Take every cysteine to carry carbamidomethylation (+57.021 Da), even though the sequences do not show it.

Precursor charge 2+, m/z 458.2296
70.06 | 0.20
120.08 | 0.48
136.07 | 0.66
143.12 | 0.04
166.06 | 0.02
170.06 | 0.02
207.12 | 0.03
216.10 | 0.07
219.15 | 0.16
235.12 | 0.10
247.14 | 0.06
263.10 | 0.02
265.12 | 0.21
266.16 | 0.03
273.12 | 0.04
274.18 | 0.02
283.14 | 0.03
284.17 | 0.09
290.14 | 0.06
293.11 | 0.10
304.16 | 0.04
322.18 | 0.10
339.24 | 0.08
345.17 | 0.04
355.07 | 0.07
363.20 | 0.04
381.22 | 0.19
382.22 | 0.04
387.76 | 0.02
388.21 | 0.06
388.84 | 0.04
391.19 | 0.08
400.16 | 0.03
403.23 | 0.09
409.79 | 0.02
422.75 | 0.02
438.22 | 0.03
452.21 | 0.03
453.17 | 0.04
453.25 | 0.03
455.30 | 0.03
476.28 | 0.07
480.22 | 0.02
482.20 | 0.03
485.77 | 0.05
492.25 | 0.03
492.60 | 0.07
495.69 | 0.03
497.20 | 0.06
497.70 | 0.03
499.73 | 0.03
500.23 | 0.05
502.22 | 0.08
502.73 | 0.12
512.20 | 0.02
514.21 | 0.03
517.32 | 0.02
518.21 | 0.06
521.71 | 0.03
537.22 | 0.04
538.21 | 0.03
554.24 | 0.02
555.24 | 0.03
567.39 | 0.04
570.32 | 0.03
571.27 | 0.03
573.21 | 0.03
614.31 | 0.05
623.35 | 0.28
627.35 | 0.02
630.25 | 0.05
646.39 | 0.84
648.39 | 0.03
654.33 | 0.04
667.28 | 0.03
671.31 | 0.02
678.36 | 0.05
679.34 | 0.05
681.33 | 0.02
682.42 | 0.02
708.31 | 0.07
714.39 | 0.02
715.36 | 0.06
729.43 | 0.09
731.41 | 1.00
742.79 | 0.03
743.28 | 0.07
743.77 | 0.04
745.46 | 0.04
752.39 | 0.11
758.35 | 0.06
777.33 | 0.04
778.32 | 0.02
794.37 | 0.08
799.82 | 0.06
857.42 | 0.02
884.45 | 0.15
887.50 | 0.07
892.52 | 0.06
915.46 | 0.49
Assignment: YTVEFEK
Assignment confidence: about even, 55%
Alternatives: anything else [about even, 45%]
Precursor neutral mass: 914.445 Da
Fragment ions: 752.39 y6, 265.12 b2, 120.08 immonium F

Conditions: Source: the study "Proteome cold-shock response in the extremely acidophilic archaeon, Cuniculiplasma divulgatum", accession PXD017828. Species: Cuniculiplasma divulgatum. Recorded for this sample: strain: S5 (JCM 30642T); material: cells; medium: modified DSMZ medium 88. Proteolysis was carried out with trypsin.